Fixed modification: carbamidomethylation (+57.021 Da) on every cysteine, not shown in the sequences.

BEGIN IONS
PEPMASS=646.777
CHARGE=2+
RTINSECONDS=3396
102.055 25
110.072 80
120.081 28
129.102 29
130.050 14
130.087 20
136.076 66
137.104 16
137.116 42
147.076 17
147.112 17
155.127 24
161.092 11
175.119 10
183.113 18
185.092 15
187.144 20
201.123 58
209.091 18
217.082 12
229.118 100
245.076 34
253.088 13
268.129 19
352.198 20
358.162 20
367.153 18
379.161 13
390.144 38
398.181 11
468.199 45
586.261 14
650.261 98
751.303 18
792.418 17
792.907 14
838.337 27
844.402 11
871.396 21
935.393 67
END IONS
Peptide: IDEPSTPYHSM[Oxidation]
Estimated confidence: high
Chemical formula: C55H81N13O21S | Monoisotopic mass: 1291.5391 Da | Matched intensity: 67% | Cleavages seen: 7 of 10 | Protein's organism: Homo sapiens | Order not fixed by the main ion series: I1-D2, P7-Y8, S10-M11
Fragment ions: imm(E) (102.055), imm(H) (110.072), imm(Y) (136.076), int(PS) (185.092), a2 (201.123), int(DE-CO) (217.082), b2 (229.118), int(DE) (245.076), y2 (253.088), b3 (358.162), y6-H2O^2 (367.153), y3 (390.144), int(PYH) (398.181), y8^2 (468.199), y5-CH4SO (586.261), y5 (650.261), y6 (751.303), y7 (838.337), y8-CH4SO (871.396), y8 (935.393)

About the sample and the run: The sample was taken from Homo sapiens. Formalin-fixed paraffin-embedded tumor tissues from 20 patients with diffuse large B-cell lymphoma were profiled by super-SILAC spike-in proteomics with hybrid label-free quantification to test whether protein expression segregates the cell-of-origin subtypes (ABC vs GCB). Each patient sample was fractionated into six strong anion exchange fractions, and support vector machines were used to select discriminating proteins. Recorded for this sample: material: formalin-fixed paraffin-embedded tumor tissue; clinical group: diffuse large B-cell lymphoma; mixed: patient tumor and super-SILAC cell line standard; extract: tryptic peptides, strong anion exchange fractionation. Precursors were fragmented using HCD.